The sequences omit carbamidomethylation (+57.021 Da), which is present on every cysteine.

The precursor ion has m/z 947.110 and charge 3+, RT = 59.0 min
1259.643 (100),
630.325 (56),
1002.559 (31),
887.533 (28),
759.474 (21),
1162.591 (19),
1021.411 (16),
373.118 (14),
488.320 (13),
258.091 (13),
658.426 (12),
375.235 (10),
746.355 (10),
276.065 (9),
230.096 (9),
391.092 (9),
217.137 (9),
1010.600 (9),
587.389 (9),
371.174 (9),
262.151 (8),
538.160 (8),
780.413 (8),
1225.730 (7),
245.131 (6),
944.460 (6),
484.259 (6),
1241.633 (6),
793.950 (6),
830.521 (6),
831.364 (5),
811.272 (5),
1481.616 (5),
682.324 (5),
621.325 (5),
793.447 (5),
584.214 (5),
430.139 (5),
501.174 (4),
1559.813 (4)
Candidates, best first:
1) MISEPLCLFDCDVPCDGATAVIISR (0.99)
Elemental formula: C120H195N31O40S4; Bonds covered: 13 of 24; Protein: Diterpenoid dioxygenase (ditF, Q0RK23); Species: Frankia alni; Measured neutral mass: 2838.308 Da
Ion assignments: a(2) (217.137), internal PC-CO (230.096), b(2) (245.131), internal PC (258.091), y(2) (262.151), internal DC (276.065), internal PLC (371.174), internal PCD (373.118), y(3) (375.235), internal DCD (391.092), internal PCDG (430.139), internal PLCL (484.259), y(4) (488.320), internal PCDGA (501.174), internal FDCD (538.160), y(5) (587.389), y(12)-H2O^2+ (621.325), y(12)^2+ (630.325), y(6) (658.426), internal PLCLFD (746.355), y(7) (759.474), y(9) (887.533), b(8) (944.460), y(10) (1002.559), y(11) (1162.591), y(12)-H2O (1241.633), y(12) (1259.643), b(12) (1481.616)

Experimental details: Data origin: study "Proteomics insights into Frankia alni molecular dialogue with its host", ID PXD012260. Organism: Frankia alni ACN14a. Sample conditions: strain: ACN14a. Proteins were proteolysed with trypsin. Measured on Q Exactive.